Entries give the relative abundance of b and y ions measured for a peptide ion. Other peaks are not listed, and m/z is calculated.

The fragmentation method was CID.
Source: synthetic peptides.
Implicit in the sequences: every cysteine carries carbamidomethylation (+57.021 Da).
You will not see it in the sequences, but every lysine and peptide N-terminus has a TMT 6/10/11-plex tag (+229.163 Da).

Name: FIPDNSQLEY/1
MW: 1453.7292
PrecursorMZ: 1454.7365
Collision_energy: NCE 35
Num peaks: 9
490.323 29 b2
702.402 59 b4
816.445 12 b5
903.477 10 b6
965.421 48 y8
1031.536 35 b7
1078.505 14 y9
1144.620 43 b8
1273.663 100 b9

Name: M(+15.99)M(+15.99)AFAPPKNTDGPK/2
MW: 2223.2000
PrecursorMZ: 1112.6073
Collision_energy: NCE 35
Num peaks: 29
376.276 10 y1
377.206 2 b1
473.328 3 y2
524.241 1 b2
530.350 100 y3
595.278 2 b3
645.377 3 y4
706.419 9 y9^2
739.899 1 b9^2
742.347 12 b4
746.425 3 y5
813.384 30 b5
815.472 3 y11^2
847.936 24 b11^2
850.990 2 y12^2
860.468 4 y6
924.973 3 b13^2
1217.725 2 y7
1314.778 4 y8
1364.747 4 b8
1411.831 79 y9
1478.790 3 b9
1482.868 15 y10
1579.838 1 b10
1629.937 11 y11
1694.865 80 b11
1700.974 3 y12
1751.886 2 b12
1848.009 1 y13

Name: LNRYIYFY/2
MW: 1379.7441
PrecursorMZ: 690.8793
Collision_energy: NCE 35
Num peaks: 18
329.150 16 y2
343.254 7 b1
388.734 15 b4^2
445.276 32 b5^2
457.297 6 b2
462.734 1 y6^2
492.213 11 y3
519.756 2 y7^2
526.808 100 b6^2
600.342 93 b7^2
605.297 2 y4
613.398 9 b3
776.462 5 b4
889.546 24 b5
924.461 3 y6
1038.504 12 y7
1052.609 38 b6
1199.677 8 b7

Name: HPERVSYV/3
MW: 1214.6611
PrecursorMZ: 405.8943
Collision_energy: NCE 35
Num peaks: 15
118.086 1 y1
281.150 4 y2
297.166 3 b3^2
312.179 2 y5^2
367.229 86 b1
368.182 40 y3
375.216 7 b4^2
376.701 5 y6^2
425.227 100 y7^2
467.250 1 y4
468.267 13 b6^2
549.798 80 b7^2
623.351 4 y5
752.394 2 y6
849.446 2 y7

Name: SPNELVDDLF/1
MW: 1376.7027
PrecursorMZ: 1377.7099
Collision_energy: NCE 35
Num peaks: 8
528.298 3 b3
657.341 19 b4
770.425 20 b5
869.493 21 b6
984.520 57 b7
1061.515 8 y9
1099.547 100 b8
1212.631 49 b9

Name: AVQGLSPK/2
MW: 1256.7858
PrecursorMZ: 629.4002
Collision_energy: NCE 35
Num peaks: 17
301.207 41 b1
337.226 2 y4^2
365.737 4 y5^2
376.276 29 y1
400.276 44 b2
473.328 100 y2
479.300 1 y7^2
528.334 45 b3
560.361 42 y3
585.356 34 b4
673.445 13 y4
698.440 46 b5
730.466 50 y5
785.472 57 b6
858.525 30 y6
882.525 3 b7
957.593 28 y7